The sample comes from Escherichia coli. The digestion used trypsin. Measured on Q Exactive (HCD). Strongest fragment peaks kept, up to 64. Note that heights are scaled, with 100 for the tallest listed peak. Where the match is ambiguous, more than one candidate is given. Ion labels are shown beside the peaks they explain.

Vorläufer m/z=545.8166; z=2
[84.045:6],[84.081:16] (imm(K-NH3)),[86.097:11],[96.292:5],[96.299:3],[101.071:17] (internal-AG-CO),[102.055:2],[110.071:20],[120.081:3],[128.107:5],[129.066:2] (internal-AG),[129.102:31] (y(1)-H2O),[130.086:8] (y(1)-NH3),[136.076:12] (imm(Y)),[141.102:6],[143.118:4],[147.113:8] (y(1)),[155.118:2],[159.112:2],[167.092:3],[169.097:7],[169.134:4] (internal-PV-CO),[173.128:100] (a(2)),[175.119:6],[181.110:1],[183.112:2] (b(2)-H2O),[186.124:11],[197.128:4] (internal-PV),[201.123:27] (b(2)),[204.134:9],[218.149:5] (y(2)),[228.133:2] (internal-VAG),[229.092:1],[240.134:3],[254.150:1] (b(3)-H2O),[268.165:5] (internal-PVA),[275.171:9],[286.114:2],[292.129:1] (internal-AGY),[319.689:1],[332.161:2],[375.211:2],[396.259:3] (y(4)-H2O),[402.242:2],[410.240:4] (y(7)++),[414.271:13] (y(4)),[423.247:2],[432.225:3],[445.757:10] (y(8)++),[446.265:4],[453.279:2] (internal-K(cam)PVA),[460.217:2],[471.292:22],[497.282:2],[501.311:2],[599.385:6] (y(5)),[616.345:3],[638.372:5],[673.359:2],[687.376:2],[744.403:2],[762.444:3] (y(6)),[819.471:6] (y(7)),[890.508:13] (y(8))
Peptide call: TVAGYK(cam)PVAK (0.70)